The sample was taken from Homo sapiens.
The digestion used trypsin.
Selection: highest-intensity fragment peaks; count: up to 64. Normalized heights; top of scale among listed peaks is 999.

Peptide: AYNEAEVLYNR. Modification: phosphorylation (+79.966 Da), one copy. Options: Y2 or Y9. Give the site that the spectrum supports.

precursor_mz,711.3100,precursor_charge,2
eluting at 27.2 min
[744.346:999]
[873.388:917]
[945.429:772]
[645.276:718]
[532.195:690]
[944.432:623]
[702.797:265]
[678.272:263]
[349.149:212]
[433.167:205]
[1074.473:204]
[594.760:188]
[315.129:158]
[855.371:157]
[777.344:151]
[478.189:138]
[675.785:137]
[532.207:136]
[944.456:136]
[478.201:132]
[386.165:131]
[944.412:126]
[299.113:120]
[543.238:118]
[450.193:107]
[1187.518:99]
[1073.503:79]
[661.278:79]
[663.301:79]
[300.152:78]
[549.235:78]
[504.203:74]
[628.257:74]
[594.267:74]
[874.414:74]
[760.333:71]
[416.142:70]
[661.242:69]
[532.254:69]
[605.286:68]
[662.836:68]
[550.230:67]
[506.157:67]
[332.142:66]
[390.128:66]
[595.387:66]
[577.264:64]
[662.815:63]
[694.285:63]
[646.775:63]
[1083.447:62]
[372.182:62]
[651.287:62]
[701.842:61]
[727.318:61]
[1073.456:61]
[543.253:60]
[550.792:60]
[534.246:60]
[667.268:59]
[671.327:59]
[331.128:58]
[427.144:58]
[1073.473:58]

The modification is placed on Y9, which gives AYNEAEVLY(+79.97)NR. Compatible with y(4) at 645.276, y(5) at 744.346 and y(6) at 873.388: Y9. Not compatible: Y2.

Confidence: secure
Marked peaks:
ion	m/z
y(3)	532.195
y(4)	645.276
y(5)	744.346
y(6)	873.388
y(7)	944.432
y(8)	1073.473
y(9)	1187.518
y(9) 2+	594.267
y(10) 2+	675.785
b(3)	349.149
b(4)	478.189
b(5)	549.235
b(6)	678.272
b(7)	777.344
y(4)-NH3	628.257
y(5)-NH3	727.318
y(6)-H2O	855.371
y(10)-NH3 2+	667.268
b(5)-NH3	532.207
b(6)-NH3	661.242
precursor-NH3 2+	702.797
NEA internal	315.129